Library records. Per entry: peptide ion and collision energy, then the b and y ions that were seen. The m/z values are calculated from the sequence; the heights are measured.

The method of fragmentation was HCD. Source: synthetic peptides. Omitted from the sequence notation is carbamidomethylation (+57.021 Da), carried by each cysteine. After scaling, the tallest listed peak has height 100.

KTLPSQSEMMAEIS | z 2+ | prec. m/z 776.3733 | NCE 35
106.05 17 y1
219.13 65 y2
230.15 8 b2
343.23 34 b3
436.23 11 b8^2+
501.75 15 b9^2+
527.32 3 b5
567.27 10 b10^2+
602.79 7 b11^2+
655.38 12 b6
742.41 7 b7
871.45 55 b8
1002.49 100 b9
1133.53 45 b10
1204.57 36 b11
1333.61 58 b12

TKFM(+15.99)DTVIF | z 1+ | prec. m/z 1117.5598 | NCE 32
230.15 85 b2
377.22 78 b3
524.25 48 b4
639.28 100 b5
740.33 60 b6
839.40 100 b7
952.48 48 b8

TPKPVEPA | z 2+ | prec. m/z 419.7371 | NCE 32
187.11 100 y2
199.11 3 b2
326.69 2 b6^2+
327.20 12 b3
369.21 3 y7^2+
375.21 3 b7^2+
424.26 1 b4
523.32 9 b5
640.37 2 y6
652.37 55 b6

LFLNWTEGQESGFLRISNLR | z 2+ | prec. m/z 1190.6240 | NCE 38
175.12 60 y1
261.16 100 b2
288.20 15 y2
374.24 20 b3
402.25 2 y3
488.29 15 b4
489.28 27 y4
581.84 30 y10^2+
602.36 30 y5
646.36 15 y11^2+
674.37 8 b5
738.90 73 y13^2+
803.42 8 y14^2+
853.94 10 y15^2+
946.98 15 y16^2+
1004.01 12 y17^2+
1060.55 10 y18^2+
1134.08 8 y19^2+
1162.67 10 y10
1476.79 2 y13

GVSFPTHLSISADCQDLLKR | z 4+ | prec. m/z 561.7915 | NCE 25
157.10 15 b2
244.13 5 b3
466.75 6 y7^2+
524.27 2 y8^2+
552.62 6 y14^3+
559.78 2 y9^2+
586.31 3 y15^3+
603.30 6 y10^2+
618.66 94 y16^3+
644.41 1 y5
659.84 2 y11^2+
667.68 19 y17^3+
690.68 6 b19^3+
696.69 100 y18^3+
703.36 9 y12^2+
759.90 5 y13^2+
828.43 5 y14^2+
878.95 3 y15^2+
927.48 19 y16^2+

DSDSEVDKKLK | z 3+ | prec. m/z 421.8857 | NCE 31
147.11 70 y1
203.07 32 b2
260.20 14 y2
316.21 8 y5^2+
365.74 18 y6^2+
388.29 10 y3
430.27 10 y7^2+
473.78 57 y8^2+
516.39 18 y4
531.30 100 y9^2+
574.81 42 y10^2+
631.41 30 y5
730.48 18 y6

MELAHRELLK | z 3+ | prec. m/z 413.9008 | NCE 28
147.11 28 y1
260.20 11 y2
261.09 22 b2
329.72 2 y5^2+
373.28 4 y3
374.17 3 b3
398.25 26 y6^2+
433.76 38 y7^2+
434.21 4 b7^2+
490.31 96 y8^2+
502.32 2 y4
547.29 2 b9^2+
554.83 100 y9^2+
658.42 6 y5
795.48 9 y6
866.52 9 y7

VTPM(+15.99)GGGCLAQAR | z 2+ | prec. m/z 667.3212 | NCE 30
175.12 1 y1
201.12 2 b2
246.16 2 y2
374.21 2 y3
445.25 3 y4
518.74 4 y10^2+
558.34 1 y5
567.26 100 y11^2+
617.79 4 y12^2+
718.37 1 y6
775.39 2 y7
832.41 4 y8
889.43 19 y9
1036.47 5 y10
1133.52 4 y11

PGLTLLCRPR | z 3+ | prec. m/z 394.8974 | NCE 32
155.08 11 b2
175.12 4 y1
268.17 2 b3
351.20 4 y5^2+
407.74 7 y6^2+
458.26 23 y7^2+
514.81 16 y8^2+
543.32 100 y9^2+
588.30 4 y4
701.39 5 y5
814.47 4 y6
915.52 2 y7

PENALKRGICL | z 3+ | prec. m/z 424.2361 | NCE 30
132.10 100 y1
227.10 43 b2
292.13 41 y2
341.15 26 b3
373.72 7 y6^2+
405.24 7 b7^2+
412.18 56 b4
430.26 4 y7^2+
433.75 9 b8^2+
465.78 14 y8^2+
490.29 28 b9^2+
522.80 39 y9^2+
570.30 37 b10^2+
587.32 97 y10^2+
618.34 13 y5
746.43 21 y6
859.52 10 y7
930.56 6 y8

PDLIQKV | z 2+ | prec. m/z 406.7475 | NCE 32
118.09 7 y1
213.09 98 b2
246.18 48 y2
326.17 100 b3
358.22 4 y6^2+
374.24 16 y3
439.26 20 b4
487.32 13 y4
567.31 7 b5
600.41 14 y5
695.41 2 b6
715.43 25 y6

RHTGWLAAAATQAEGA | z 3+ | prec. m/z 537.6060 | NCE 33
147.08 70 y2
276.12 7 y3
294.17 4 b2
319.66 20 b5^2+
347.16 4 y4
376.20 36 b6^2+
395.21 3 b3
411.72 70 b7^2+
447.24 98 b8^2+
452.24 8 b4
482.76 100 b9^2+
518.28 52 b10^2+
568.80 28 b11^2+
632.83 21 b12^2+
638.32 30 b5
668.35 27 b13^2+
732.87 3 b14^2+
751.40 18 b6
822.44 20 b7
893.47 18 b8
964.51 18 b9
1035.55 17 b10
1136.60 6 b11

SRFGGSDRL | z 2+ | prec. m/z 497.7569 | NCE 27
244.14 23 b2
288.20 85 y2
432.21 54 b8^2+
547.28 8 y5
592.28 8 b6
604.30 38 y6
707.31 100 b7
751.37 77 y7